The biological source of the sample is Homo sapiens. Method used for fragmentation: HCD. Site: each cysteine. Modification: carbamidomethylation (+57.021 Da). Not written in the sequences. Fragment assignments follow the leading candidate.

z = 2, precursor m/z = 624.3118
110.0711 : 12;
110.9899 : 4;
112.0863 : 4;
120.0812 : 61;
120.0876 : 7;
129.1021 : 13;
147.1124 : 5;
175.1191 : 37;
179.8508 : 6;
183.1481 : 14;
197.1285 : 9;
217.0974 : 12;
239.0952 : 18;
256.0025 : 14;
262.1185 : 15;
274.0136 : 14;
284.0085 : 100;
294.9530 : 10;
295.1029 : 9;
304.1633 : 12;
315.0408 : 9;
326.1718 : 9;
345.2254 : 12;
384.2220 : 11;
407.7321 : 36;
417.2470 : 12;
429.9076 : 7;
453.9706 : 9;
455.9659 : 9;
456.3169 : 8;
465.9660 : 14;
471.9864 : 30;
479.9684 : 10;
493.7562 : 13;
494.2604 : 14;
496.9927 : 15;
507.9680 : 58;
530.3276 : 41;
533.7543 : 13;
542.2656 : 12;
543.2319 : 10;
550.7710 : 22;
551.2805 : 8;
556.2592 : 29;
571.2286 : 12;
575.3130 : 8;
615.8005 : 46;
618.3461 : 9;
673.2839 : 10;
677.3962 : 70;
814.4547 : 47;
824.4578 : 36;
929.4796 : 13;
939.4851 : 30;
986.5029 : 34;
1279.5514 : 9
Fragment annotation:
677.3962,y(5)
120.0812,immonium F
814.4547,y(6)
615.8005,precursor-NH3 2+
530.3276,y(4)
175.1191,y(1)
407.7321,y(6) 2+
986.5029,y(8)
550.7710,y(9) 2+
262.1185,b(2)
494.2604,y(8) 2+ isotope
493.7562,y(8) 2+
929.4796,y(7)
304.1633,y(2)
417.2470,y(3)
542.2656,y(9)-NH3 2+
110.0711,immonium H
571.2286,b(5)
543.2319,a(5)
112.0863,immonium R-NH3
Putative peptide: FNGDHFLLER
Probability correct: 0.99
Mods: none | Chemical formula: C57H82N16O16 | Calculated monoisotopic mass: 1246.6095 Da | Error: -0.3 ppm | Cleavages seen: 9 of 9 | Measured neutral mass: 1246.609 Da | Order not shown by the fragments: none